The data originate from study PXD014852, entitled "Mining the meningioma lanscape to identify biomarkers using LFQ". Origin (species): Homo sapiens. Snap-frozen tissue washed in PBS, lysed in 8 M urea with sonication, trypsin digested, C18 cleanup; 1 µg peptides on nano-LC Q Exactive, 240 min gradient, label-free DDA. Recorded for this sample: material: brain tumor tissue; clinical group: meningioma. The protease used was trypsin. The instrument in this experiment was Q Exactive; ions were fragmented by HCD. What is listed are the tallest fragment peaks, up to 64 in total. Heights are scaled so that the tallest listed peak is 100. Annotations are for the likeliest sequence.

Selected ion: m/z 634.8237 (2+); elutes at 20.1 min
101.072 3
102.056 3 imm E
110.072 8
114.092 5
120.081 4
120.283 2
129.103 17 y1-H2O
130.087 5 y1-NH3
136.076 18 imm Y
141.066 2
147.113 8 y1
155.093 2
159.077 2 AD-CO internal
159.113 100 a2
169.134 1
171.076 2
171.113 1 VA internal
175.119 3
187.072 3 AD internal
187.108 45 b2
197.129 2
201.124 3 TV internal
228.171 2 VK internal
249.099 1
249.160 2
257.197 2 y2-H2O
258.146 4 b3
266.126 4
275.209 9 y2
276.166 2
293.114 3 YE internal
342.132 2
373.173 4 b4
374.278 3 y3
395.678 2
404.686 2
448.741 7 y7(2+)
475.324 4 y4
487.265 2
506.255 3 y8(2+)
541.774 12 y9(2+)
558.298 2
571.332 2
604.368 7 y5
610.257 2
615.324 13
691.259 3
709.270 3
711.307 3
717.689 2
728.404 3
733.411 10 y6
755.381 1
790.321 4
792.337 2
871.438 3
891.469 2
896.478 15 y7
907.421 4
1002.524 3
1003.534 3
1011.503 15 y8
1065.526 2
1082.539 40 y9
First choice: SVADYEETVKK (firm, 99%)
Chemical formula: C55H89N13O21 | Mass error: +2.6 ppm | Matched intensity: 75% | Peptide ends: one end was not made by the enzyme